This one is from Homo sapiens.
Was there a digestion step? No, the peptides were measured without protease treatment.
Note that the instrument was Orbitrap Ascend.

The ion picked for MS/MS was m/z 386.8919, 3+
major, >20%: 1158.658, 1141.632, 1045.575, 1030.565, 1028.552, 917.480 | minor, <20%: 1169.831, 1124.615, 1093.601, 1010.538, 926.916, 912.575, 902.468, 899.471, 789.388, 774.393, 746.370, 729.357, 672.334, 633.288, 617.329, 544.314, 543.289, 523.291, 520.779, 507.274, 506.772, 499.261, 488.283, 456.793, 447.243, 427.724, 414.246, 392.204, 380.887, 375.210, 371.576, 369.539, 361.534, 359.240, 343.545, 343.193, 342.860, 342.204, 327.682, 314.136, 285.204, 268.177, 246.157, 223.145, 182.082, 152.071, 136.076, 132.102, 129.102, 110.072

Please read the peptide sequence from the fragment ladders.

Precursor m/z 386.8919 at 3+ works out to 1157.654 Da neutral mass.

y ladder, starting at 19.018 for water plus a proton, read from the C-terminus:
y1 132.102: +113.084 = L/I
y3 359.240: +227.138 = a gap that may be A + R, or L/I + N, or Q + V (this step gives no order)
y4 488.283: +129.043 = E
y5 617.329: +129.046 = E
y6 746.370: +129.041 = E
y7 902.468: +156.098 = R
y8 1030.565: +128.097 = K
Between the last y ion and the whole peptide (MH+): 128.10 = K

Together the steps give KKREEE<gap 227.138>L, with each open stretch written as its mass. L is written for L/I.

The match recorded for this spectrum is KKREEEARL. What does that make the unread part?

AR weighs 227.138, for the gap of 227.138.
Calculated mass 1157.652 Da; observed 1157.654 Da.

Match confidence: very high
Fragment ions: 129.102 b2++; 132.102 y1; 327.682 b5-NH3++; 359.240 y3; 380.887 p-H2O+++; 392.204 b6-NH3++; 414.246 internal KRE; 427.724 b7-NH3++; 488.283 y4; 507.274 y8-NH3++; 543.289 internal KREE; 617.329 y5; 746.370 y6; 902.468 y7; 1010.538 b8-NH3; 1030.565 y8; 1158.658 p